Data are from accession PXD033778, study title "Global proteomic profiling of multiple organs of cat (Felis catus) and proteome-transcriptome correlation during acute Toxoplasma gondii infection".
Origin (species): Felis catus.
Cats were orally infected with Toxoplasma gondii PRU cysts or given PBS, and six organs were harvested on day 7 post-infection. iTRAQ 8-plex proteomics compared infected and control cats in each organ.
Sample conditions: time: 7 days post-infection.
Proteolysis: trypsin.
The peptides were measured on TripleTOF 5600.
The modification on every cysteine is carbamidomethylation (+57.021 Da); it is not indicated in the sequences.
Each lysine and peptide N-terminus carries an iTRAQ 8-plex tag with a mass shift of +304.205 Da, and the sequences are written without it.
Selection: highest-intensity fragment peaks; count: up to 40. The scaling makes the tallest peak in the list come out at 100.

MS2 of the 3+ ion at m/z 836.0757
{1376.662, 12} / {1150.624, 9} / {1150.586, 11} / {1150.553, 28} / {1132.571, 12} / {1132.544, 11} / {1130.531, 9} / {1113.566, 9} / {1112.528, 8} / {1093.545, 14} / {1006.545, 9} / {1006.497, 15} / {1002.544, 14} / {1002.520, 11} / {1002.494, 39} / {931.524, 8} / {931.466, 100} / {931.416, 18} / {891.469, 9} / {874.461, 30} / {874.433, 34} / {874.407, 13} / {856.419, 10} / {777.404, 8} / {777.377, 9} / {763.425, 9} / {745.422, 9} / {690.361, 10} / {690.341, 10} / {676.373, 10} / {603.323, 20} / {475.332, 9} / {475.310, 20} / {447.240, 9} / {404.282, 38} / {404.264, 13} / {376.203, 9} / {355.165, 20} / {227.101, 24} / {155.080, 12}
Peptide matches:
1. VAGGSSQDSGPEQAGPSSGVAGGSR, probability 0.99
Modifications: only the fixed ones; Molecular formula: C93[13C]7H164N33[15N]O41; Calculated mass: 2505.1998 Da; Mass error: +2.2 ppm; Explained intensity: 69%; Cleavages seen: 14 of 24; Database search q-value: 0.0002; From protein: Ubiquitin carboxyl-terminal hydrolase (USP11, A0ABI7W8L7); Location: 464-488; Species: Felis catus; Neutral mass: 2505.205 Da; Residues whose order the peaks leave open: G3-S6, P11-E12, G19-R25
Fragment matches:
155.080  internal GP
227.101  internal PE
404.282  b_1
475.310  b_2
603.323  y_7
690.361  y_8
745.422  b_6-H2O
763.425  b_6
777.377  y_9
856.419  y_10-H2O
874.433  y_10
874.461  b_7-NH3
891.469  b_7
931.466  y_11
1002.494  y_12
1006.497  b_8
1093.545  b_9
1112.528  y_13-H2O
1132.544  b_10-H2O
1150.553  b_10
1376.662  b_12